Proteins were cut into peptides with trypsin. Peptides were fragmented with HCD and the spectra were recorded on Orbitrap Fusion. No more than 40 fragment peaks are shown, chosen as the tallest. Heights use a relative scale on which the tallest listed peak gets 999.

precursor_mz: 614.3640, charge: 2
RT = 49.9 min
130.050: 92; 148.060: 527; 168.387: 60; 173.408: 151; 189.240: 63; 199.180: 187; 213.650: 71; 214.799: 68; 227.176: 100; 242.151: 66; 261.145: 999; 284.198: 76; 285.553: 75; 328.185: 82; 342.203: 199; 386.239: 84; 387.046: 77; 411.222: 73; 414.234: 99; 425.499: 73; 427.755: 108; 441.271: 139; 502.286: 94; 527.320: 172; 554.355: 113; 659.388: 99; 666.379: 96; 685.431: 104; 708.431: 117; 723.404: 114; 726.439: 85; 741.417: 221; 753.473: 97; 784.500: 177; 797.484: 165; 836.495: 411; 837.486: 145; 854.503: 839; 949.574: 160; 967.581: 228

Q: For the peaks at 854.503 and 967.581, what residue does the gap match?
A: The spacing comes out at 113.078. That corresponds to leucine or isoleucine (L/I), residue mass 113.084.

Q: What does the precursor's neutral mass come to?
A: It comes to 1226.713 Da, via (m/z − 1.00728) × 2.

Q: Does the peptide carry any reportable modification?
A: No, there is none to report.

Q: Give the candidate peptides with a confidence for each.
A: LLDVLTAAGIIE 99%

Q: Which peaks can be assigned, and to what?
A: {"y1-H2O": 130.050, "y1": 148.060, "a2": 199.180, "b2": 227.176, "internal AGI": 242.151, "y2": 261.145, "internal GII": 284.198, "internal LDV": 328.185, "b3": 342.203, "b4": 441.271, "y5": 502.286, "b5": 554.355, "b7-H2O": 708.431, "b7": 726.439, "b8": 797.484, "b9-H2O": 836.495, "b9": 854.503, "b10-H2O": 949.574, "b10": 967.581}

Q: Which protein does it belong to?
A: Thymidylate kinase (tmk, A0A0D8FV34), residues 178 to 189.